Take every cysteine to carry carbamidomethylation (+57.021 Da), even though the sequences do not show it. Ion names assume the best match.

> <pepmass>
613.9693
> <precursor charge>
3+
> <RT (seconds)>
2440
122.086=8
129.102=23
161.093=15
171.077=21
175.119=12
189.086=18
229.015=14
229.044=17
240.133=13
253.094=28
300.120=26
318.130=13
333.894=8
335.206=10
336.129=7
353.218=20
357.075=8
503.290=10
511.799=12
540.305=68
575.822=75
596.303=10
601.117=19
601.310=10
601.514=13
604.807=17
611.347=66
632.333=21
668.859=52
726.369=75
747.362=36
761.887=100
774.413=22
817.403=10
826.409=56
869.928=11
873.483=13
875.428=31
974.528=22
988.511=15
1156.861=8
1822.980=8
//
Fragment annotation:
175.119,y1 +R
511.799,y11^2
540.305,y12^2 +G
575.822,y13^2 +A
611.347,y14^2 +A
668.859,y15^2 +D
726.369,y16^2 +D
761.887,y17^2 +A
826.409,y18^2 +E
869.928,y19^2 +S
189.086,b2 +TS
318.130,b3 +E
817.403,y18-18^2
171.077,b2-18
300.120,b3-18
161.093,a2
Peptide candidates:
#1 TSEADDAAGAAAAAARPAPR: confident, 99%
Elemental formula: C74H122N26O29; Calculated monoisotopic mass: 1838.8871 Da; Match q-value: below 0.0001; Source protein: Junction-mediating and -regulatory protein (JMY, Q8N9B5); Protein positions: 154-173; Protein's organism: Homo sapiens; Observed mass: 1838.886 Da; Order taken from the database: A10-P19

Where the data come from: Organism of origin: Homo sapiens. Sample conditions: material: frontal cortex; clinical group: Alzheimer's disease. Proteolysis was carried out with trypsin. Mass spectrometer: Orbitrap Eclipse. Fragmentation method: HCD.